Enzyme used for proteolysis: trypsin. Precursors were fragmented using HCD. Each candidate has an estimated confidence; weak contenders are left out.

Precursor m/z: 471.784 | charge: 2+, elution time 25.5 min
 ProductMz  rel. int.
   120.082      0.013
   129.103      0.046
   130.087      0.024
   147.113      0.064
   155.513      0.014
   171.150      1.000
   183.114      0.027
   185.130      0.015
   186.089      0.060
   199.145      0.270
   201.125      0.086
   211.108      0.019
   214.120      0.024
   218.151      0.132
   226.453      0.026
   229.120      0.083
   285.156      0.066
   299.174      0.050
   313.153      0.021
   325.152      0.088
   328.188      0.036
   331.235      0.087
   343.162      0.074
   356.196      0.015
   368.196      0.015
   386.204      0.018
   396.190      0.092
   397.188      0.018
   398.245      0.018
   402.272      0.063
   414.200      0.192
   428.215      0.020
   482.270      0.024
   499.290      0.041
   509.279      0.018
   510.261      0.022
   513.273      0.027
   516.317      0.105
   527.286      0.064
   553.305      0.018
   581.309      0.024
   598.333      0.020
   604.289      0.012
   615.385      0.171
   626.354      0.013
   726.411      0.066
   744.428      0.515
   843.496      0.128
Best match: VVEVNALAK [confident]
Modified residues: none
Bonds covered: 8 of 8
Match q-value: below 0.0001
Explained peaks: y1 147.113, y2 218.151, y3 331.235, y4 402.272, y5 516.317, y6 615.385, y7 744.428, y8 843.496, b2 199.145, b3 328.188, y1-18 129.103, y1-17 130.087, y2-17 201.125, y5-17 499.290, y7-18 726.411, a2 171.150, internal-AL 185.130, internal-NA 186.089, internal-VE-18 211.108, internal-VN 214.120, internal-VE 229.120, internal-VNA 285.156, internal-NAL 299.174, internal-EVN-18 325.152, internal-EVN 343.162, internal-EVNA 414.200